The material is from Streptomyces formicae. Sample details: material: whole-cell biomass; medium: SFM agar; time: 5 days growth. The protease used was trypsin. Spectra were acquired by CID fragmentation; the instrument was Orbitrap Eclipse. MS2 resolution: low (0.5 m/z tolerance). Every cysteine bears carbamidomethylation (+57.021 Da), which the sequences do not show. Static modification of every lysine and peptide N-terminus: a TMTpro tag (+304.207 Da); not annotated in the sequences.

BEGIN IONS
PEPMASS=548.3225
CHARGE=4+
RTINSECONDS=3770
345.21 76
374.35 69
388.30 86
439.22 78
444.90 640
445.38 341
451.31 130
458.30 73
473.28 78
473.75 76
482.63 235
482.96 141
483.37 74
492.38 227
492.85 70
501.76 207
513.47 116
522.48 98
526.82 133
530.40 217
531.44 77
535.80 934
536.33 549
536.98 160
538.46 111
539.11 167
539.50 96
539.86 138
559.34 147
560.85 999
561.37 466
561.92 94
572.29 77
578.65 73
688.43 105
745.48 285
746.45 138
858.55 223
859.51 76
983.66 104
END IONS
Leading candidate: RPVVINHPDLGETIAVR
Reliability: 99%
PTMs: only the fixed ones; Molecular formula: C91[13C]7H165N27[15N]2O27; Monoisotopic mass: 2189.2605 Da; Explained intensity: 58%; Backbone bonds with an ion: 8 of 16; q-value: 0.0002; Protein: Dihydrolipoamide acetyltransferase component of pyruvate dehydrogenase complex (KY5_2166, A0A291Q6W9); Protein's organism: Streptomyces formicae; Neutral mass: 2189.261 Da; Order taken from the database: R1-N6, P8-D9, A15-R17
What each peak is: 345.21: y3 | 444.90: b9+++ | 458.30: y4 | 482.96: b10+++ | 492.38: b6++ | 501.76: b11+++ | 526.82: y10-H2O++ | 530.40: a2 | 535.80: y10++ | 559.34: y5 | 560.85: b7++ | 688.43: y6 | 745.48: y7 | 746.45: y7 isotope | 858.55: y8 | 859.51: y8 isotope | 983.66: b6